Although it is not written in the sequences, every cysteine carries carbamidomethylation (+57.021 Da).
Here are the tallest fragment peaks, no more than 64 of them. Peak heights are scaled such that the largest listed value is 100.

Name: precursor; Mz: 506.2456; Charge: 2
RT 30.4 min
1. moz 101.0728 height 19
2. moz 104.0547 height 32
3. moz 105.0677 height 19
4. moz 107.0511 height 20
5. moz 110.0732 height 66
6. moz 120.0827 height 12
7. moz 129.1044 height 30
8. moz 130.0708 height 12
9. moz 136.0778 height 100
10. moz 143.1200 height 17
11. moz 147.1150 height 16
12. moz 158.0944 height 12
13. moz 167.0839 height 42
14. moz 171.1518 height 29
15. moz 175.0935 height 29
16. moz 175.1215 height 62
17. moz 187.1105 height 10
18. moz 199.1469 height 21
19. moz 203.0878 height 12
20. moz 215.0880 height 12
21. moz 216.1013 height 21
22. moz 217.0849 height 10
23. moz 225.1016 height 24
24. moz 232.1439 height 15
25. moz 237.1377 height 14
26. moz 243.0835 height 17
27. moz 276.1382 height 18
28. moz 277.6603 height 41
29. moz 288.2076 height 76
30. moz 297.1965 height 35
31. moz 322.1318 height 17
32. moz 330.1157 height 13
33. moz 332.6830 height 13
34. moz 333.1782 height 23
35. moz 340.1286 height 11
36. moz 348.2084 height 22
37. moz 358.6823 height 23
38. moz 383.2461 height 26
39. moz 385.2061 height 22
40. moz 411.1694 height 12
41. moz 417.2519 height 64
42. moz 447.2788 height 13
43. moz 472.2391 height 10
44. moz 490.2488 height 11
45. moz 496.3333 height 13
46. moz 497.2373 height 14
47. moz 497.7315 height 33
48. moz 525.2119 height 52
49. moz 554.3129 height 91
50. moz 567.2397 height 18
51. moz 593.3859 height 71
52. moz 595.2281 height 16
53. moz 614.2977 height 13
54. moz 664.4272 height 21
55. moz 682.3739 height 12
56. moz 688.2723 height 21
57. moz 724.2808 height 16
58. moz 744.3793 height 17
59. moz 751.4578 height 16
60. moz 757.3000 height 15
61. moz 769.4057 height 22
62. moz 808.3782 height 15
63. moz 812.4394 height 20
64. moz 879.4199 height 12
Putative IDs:
* [-17.0265]-QMSQHELR, 0.99
Modifications: cyclisation to pyroglutamate on the N-terminus
Theoretical neutral mass: 1010.4604 Da
Mass error: +16.1 ppm
Intensity explained: 42%
Observed mass: 1010.477 Da
Residues the ladder does not order: Q1-M2
Interpreted peaks: y(1) 175.1215; y(2) 288.2076; y(3) 417.2519; y(4) 554.3129; y(4) 2+ 277.6603; y(5) 682.3739; y(6) 769.4057; y(6) 2+ 385.2061; b(2) 243.0835; b(3) 330.1157; b(6) 724.2808; y(1)-NH3 158.0944; y(5)-H2O 2+ 332.6830; y(5)-NH3 2+ 333.1782; a(2) 215.0880; prec-H2O 2+ 497.2373; prec-NH3 2+ 497.7315; SQ internal 216.1013; immonium Q 101.0728; immonium M 104.0547; immonium H 110.0732

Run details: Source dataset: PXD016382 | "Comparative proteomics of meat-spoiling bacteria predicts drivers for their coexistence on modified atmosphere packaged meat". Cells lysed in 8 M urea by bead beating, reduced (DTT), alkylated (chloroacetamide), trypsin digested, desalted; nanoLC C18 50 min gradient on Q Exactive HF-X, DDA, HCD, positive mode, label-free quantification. Experimental condition: material: bacterial cells; medium: meat simulation medium; time: exponential growth phase. Proteolysis: trypsin. Spectra from Q Exactive HF-X, fragmentation method HCD.